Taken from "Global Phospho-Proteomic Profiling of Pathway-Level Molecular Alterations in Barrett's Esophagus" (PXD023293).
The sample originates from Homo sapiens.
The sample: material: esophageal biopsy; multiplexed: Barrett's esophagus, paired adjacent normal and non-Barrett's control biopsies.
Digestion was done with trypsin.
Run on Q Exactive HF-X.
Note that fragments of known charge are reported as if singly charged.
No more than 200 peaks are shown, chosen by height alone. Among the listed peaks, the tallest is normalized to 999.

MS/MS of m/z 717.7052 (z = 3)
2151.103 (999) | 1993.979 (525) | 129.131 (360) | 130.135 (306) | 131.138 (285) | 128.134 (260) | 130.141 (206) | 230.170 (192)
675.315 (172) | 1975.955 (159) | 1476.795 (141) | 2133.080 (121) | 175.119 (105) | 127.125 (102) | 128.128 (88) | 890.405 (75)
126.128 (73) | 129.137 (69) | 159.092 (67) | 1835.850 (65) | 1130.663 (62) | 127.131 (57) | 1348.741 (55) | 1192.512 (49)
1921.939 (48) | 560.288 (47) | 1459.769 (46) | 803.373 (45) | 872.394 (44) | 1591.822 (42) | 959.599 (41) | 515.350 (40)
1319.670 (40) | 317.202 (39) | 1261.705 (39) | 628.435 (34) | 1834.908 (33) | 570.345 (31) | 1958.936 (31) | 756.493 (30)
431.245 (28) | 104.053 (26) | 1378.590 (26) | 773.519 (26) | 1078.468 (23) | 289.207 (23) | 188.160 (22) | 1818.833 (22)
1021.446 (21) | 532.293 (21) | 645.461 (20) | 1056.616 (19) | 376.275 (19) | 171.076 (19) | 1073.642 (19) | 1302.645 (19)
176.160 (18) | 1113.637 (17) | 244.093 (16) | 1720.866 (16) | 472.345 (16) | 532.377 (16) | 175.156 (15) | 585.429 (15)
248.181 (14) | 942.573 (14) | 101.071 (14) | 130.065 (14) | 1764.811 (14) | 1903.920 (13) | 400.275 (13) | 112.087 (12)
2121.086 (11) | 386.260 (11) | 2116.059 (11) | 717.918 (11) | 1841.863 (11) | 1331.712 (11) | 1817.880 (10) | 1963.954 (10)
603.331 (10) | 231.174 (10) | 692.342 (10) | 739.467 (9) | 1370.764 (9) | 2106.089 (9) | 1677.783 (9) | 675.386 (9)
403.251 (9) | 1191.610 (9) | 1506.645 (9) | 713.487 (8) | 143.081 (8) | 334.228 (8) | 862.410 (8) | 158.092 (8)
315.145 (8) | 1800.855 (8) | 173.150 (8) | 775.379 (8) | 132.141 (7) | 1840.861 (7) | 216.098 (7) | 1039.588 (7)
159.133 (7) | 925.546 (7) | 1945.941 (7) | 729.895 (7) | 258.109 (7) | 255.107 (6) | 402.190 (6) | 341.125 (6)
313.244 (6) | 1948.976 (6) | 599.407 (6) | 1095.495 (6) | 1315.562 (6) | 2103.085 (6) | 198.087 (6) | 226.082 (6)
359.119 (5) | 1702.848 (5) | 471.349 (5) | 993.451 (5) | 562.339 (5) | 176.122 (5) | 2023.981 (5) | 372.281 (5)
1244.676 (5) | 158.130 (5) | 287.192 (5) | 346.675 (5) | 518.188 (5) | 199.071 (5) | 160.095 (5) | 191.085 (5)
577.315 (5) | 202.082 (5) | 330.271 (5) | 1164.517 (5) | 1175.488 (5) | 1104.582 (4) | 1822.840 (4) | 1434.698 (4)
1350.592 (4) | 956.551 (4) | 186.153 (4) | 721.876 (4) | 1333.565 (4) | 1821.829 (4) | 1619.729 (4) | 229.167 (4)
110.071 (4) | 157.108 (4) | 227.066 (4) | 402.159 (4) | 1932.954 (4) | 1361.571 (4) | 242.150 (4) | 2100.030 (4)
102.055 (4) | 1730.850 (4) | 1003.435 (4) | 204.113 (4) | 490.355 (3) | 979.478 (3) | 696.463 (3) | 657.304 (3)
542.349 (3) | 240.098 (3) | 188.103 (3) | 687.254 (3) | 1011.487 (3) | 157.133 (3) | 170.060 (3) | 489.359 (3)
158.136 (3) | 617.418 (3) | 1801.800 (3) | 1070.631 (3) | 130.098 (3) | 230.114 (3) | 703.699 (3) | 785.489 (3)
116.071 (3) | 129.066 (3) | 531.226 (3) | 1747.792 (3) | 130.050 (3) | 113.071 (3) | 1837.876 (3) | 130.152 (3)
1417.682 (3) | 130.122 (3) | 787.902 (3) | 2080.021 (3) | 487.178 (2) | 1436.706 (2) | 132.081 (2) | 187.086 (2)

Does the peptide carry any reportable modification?
Yes, modified as follows: a TMT 6/10/11-plex tag on the N-terminus and a TMT 6/10/11-plex tag on K13.

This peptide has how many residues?
14 residues.

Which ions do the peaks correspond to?
| m/z | ion |
|---|---|
| 175.119 | y1 +R |
| 532.377 | y2 +K[+229.1629] |
| 645.461 | y3 +I |
| 773.519 | y4 +Q |
| 959.599 | y5 +W |
| 1073.642 | y6 +N |
| 1130.663 | y7 +G |
| 1261.705 | y8 +M |
| 1348.741 | y9 +S |
| 1476.795 | y10 +Q |
| 1591.822 | y11 +D |
| 1720.866 | y12 +E |
| 1834.908 | y13 +N |
| 317.202 | b1 +[+229.1629]-S |
| 431.245 | b2 +N |
| 560.288 | b3 +E |
| 675.315 | b4 +D |
| 803.373 | b5 +Q |
| 890.405 | b6 +S |
| 1021.446 | b7 +M |
| 1078.468 | b8 +G |
| 1192.512 | b9 +N |
| 1378.590 | b10 +W |
| 1506.645 | b11 +Q |
| 1619.729 | b12 +I |
| 157.108 | y1-H2O |
| 158.092 | y1-NH3 |
| 515.350 | y2-NH3 |
| 628.435 | y3-NH3 |
| 756.493 | y4-NH3 |
| 942.573 | y5-NH3 |
| 1056.616 | y6-NH3 |
| 1113.637 | y7-NH3 |
| 1244.676 | y8-NH3 |
| 1331.712 | y9-NH3 |
| 1459.769 | y10-NH3 |
| 729.895 | y10-H2O^2 |
| 787.902 | y11-NH3^2 |
| 1702.848 | y12-H2O |
| 1817.880 | y13-NH3 |
| 657.304 | b4-H2O |
| 872.394 | b6-H2O |
| 1003.435 | b7-H2O |
| 1175.488 | b9-NH3 |
| 1361.571 | b10-NH3 |
| 289.207 | a1 |
| 403.251 | a2 |
| 532.293 | a3 |
| 775.379 | a5 |
| 862.410 | a6 |
| 993.451 | a7 |
| 1164.517 | a9 |
| 1350.592 | a10 |
| 2151.103 | prec |
| 359.119 | int. NED |
| 487.178 | int. NEDQ |
| 599.407 | int. QIK[+229.1629] |
| 785.489 | int. WQIK[+229.1629] |
| 101.071 | Q immonium |
| 102.055 | E immonium |
| 104.053 | M immonium |
| 112.087 | R-NH3 immonium |
| 159.092 | W immonium |
| 230.170 | intact tag |
| 126.128 | reporter ion |
| 127.125 | reporter ion |
| 127.131 | reporter ion |
| 128.128 | reporter ion |
| 128.134 | reporter ion |
| 129.131 | reporter ion |
| 129.137 | reporter ion |
| 130.135 | reporter ion |
| 130.141 | reporter ion |
| 131.138 | reporter ion |
| 132.141 | reporter ion+i |
| 160.095 | W immonium+i |
| 176.122 | y1+i |
| 231.174 | intact tag+i |

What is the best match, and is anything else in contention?
- [+229.1629]-SNEDQSMGNWQIK[+229.1629]R 0.99

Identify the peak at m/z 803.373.
Identity of m/z 803.373: b5 - the first 5 residues (SNEDQ), charge 1+.

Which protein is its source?
Prelamin-A/C (LMNA, P02545), residues 458 to 471.